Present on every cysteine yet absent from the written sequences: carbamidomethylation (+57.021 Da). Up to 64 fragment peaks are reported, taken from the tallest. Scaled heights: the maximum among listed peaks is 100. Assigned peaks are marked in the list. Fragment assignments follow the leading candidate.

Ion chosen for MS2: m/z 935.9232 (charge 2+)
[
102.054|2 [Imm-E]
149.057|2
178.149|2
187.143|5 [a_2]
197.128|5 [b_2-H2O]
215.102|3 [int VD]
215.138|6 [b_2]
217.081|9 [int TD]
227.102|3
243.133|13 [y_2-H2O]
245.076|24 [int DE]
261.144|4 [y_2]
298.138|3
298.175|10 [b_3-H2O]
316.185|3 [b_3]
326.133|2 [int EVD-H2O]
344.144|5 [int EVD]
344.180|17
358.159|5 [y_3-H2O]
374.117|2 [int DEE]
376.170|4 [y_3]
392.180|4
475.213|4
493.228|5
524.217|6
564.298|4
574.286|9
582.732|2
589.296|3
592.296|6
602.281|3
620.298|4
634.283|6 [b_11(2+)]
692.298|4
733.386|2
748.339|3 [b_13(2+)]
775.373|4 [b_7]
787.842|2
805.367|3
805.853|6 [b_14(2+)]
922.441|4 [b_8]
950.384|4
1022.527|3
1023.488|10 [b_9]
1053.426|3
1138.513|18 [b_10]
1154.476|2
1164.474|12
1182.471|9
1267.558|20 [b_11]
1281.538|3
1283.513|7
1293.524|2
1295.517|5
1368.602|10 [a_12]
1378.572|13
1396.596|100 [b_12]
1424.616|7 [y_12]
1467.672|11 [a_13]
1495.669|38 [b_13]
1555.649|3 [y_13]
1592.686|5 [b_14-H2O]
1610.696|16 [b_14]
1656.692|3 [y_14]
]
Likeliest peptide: LTTMGDRFTDEEVDEL
Confidence: firm
Other contenders: none
Molecular formula: C78H123N19O32S
Precursor error: +0.9 ppm
Matched intensity: 71%
Backbone bonds with an ion: 11 of 15
Measured neutral mass: 1869.832 Da
Order not shown by the fragments: L1-T2, G5-R7, E15-L16

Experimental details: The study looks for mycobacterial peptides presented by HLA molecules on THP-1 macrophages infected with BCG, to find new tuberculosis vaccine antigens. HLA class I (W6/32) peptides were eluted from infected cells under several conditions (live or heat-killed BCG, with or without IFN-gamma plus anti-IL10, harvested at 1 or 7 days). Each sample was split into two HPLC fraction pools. Sample conditions: organism: Homo sapiens infected with Mycobacterium bovis BCG; strain: THP-1; material: macrophage-like cells (PMA-differentiated); treatment: infection with BCG-GFP; extract: HLA class I-bound peptides (W6/32 immunoprecipitation); fraction: pooled odd HPLC fractions. The analysis was done without digesting the sample with a protease. The mass spectrometer used for acquisition was Orbitrap Fusion Lumos.